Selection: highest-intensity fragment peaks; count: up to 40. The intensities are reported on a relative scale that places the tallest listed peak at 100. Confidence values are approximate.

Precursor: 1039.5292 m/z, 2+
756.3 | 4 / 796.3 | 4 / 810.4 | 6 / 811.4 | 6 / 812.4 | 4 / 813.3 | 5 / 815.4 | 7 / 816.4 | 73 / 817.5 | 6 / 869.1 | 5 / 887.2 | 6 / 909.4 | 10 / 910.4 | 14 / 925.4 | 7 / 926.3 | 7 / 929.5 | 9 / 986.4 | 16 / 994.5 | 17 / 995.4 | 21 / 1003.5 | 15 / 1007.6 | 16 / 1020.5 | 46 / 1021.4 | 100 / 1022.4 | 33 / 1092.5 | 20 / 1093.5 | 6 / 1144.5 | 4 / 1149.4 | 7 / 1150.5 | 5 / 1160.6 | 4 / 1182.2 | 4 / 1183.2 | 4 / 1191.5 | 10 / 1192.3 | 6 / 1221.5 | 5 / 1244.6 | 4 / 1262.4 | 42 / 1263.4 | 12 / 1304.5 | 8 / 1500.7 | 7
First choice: EC[Carbamidomethyl]C[Carbamidomethyl]QPVLVYIPPQAELR[Label:13C(6)]
How sure: 0.90
Mods: carbamidomethylation on C2, carbamidomethylation on C3 and a heavy SILAC label on R17
Chemical formula: C85[13C]6H146N24O27S2
Mass error: +0.3 ppm
From protein: Acetyl-CoA carboxylase 1 (ACACA, Q13085)
Organism: Homo sapiens
Residues whose order the peaks leave open: E1-Q4, P5-V6, P11-R17
Ion assignments: y7 = 816.4 | b10 = 1262.4 | y9 = 1092.5 | b8 = 986.4 | b10 M+1 = 1263.4 | y10 = 1191.5 | y8 = 929.5 | y11 = 1304.5 | y13 = 1500.7 | b9 = 1149.4 | b7 = 887.2 | y7 M+1 = 817.5 | y9 M+1 = 1093.5 | y10 M+1 = 1192.3 | b7-H2O = 869.1 | b9 M+1 = 1150.5 | b10-H2O = 1244.6 | b6-H2O = 756.3

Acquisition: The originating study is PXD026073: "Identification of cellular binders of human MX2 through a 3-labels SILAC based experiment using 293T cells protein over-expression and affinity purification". The biological source of the sample is Homo sapiens. Recorded for this sample: strain: 293T; material: cell lysate; extract: streptavidin affinity purification. The protease used was trypsin. What were the spectra measured on? LTQ Orbitrap Velos. Fragment masses are of low resolution, good to about 0.5 m/z.